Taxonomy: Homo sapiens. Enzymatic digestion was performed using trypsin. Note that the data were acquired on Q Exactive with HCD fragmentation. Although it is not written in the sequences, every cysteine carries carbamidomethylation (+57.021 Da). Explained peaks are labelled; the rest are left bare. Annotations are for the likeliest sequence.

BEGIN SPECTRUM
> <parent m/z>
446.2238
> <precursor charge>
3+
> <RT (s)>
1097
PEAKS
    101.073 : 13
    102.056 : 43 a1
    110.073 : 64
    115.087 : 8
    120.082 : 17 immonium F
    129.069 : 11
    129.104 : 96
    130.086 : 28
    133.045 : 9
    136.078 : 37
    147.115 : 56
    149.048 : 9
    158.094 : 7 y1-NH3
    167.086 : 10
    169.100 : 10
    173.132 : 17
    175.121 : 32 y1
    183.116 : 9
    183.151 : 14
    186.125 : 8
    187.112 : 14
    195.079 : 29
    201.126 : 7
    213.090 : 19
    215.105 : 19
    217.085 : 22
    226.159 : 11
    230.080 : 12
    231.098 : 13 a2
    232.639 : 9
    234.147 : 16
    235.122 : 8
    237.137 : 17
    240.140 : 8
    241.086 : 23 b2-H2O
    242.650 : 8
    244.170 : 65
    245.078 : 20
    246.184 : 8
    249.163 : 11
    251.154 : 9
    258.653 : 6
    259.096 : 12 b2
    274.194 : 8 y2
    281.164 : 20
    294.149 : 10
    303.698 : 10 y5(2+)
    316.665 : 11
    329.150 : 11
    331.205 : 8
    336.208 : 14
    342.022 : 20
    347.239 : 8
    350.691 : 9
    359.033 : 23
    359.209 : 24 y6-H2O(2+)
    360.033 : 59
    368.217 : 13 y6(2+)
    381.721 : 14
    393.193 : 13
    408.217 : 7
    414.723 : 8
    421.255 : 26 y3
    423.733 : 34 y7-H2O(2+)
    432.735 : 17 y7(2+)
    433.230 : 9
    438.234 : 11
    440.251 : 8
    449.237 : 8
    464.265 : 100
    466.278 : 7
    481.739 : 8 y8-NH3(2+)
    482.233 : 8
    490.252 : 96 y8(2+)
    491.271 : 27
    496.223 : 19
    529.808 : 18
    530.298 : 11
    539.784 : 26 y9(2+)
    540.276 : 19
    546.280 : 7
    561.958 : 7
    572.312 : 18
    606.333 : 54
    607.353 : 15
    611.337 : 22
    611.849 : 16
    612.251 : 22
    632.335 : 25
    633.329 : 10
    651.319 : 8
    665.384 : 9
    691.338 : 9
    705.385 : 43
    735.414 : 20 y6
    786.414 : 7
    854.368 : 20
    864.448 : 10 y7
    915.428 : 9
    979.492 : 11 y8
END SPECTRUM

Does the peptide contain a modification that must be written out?
No, none.

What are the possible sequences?
* EEVDEEGKFVR, 0.99

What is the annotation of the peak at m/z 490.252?
m/z 490.252, ion y8(2+), the last 8 residues (DEEGKFVR), charge 2+.

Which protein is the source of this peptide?
Prelamin-A/C (LMNA, P02545), residues 443 to 453.

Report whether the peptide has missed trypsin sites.
missed=1; after K8.

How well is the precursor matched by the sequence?
Calculation gives m/z 446.2175, hence an error of +14.1 ppm.